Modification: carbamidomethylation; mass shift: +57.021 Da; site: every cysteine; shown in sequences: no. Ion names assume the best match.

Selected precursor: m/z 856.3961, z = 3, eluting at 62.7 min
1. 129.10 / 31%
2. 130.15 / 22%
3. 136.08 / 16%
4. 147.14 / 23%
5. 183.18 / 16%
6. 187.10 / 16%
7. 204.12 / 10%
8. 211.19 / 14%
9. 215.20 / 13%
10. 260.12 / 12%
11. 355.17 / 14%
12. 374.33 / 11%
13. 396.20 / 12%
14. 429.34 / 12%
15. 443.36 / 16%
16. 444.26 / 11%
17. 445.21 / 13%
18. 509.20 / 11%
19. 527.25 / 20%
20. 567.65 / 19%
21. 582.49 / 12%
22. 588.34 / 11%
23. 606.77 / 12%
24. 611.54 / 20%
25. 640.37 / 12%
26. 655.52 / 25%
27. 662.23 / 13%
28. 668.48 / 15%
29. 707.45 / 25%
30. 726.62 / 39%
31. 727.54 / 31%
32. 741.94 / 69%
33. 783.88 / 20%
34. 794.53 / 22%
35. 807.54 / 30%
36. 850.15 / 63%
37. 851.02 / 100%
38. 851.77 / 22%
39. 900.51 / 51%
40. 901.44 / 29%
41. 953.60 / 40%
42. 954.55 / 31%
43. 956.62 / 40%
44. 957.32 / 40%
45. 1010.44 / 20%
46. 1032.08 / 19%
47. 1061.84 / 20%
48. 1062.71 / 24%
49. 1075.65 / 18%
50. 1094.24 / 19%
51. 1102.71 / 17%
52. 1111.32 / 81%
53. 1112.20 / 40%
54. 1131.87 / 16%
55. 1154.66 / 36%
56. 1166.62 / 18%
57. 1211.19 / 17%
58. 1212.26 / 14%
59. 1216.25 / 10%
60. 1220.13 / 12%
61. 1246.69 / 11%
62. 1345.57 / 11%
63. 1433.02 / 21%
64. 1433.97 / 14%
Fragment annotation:
129.10	y1-H2O
136.08	immonium Y
147.14	y1
260.12	y2
374.33	y3
445.21	y4
640.37	y12++
655.52	y6
662.23	b6
741.94	b14++
807.54	b15++
900.51	b17++
953.60	y18++
957.32	b18++
1061.84	b20++
1154.66	b22++
1211.19	b23++
1345.57	b13
Top candidate: (pyro)-QYGSNEGHFNNGGHMADIPLANLK, near certain, 99%
Mods: cyclisation to pyroglutamate on the N-terminus
Chemical formula: C111H163N33O36S
Theoretical neutral mass: 2566.1659 Da
Mass error: +0.2 ppm
Bonds covered: 11 of 23
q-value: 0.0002
Species: Mus musculus
Precursor neutral mass: 2566.166 Da

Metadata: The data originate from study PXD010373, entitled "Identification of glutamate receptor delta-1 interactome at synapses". This sample is of Mus musculus origin. Recorded for this sample: strain: Swiss; material: brain synaptic membrane fraction; time: postnatal day 15; extract: immunoprecipitation, on-bead tryptic digest. The digesting enzyme was trypsin. Mass spectrometer Orbitrap Fusion Lumos, fragmentation HCD. Expect fragment mass errors of up to 0.5 m/z.